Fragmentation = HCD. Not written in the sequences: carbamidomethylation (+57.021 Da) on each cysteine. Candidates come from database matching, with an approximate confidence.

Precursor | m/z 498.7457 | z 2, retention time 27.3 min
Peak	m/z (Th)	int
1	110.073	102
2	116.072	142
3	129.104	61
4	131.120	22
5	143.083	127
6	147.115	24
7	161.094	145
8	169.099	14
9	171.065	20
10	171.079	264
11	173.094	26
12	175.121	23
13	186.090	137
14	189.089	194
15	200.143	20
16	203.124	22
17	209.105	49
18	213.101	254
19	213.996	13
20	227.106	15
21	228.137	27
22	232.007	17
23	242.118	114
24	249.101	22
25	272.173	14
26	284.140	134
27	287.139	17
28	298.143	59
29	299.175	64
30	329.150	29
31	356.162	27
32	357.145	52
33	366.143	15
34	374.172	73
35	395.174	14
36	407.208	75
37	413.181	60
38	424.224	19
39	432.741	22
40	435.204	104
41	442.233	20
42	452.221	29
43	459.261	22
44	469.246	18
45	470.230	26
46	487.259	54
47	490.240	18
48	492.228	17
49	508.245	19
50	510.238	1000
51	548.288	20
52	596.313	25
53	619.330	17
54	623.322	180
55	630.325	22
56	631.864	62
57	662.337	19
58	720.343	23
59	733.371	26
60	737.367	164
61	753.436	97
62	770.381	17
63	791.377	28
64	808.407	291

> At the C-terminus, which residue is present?
Glycine [G].

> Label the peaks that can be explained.
213.101  y2+ +HG
284.140  y3+ +A
413.181  y4+ +E
510.238  y5+ +P
623.322  y6+ +L
737.367  y7+ +N
808.407  y8+ +A
189.089  b2+ +ST
374.172  b4+ +AN
487.259  b5+ +L
395.174  y4-H2O+
492.228  y5-H2O+
720.343  y7-NH3+
791.377  y8-NH3+
171.079  b2-H2O+
242.118  b3-H2O+
356.162  b4-H2O+
357.145  b4-NH3+
469.246  b5-H2O+
470.230  b5-NH3+
452.221  b9-H2O++
161.094  a2+
459.261  a5+
173.094  int. TA
186.090  int. AN
200.143  int. NL-CO
209.105  int. AH
227.106  int. PE
228.137  int. NL
287.139  int. TAN
298.143  int. PEA
299.175  int. ANL
435.204  int. PEAH
110.073  imm(H)

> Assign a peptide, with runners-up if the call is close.
STANLPEAHG [confident]

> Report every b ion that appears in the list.
b2, b4 and b5.

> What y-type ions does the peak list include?
y2, y3, y4, y5, y6, y7 and y8.

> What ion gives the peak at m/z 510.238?
The peak at m/z 510.238 belongs to y5+, i.e. the last 5 residues (PEAHG), charge 1+.

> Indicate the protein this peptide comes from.
Testis-specific protein 10-interacting protein (TSGA10IP, Q3SY00), residues 150 to 159.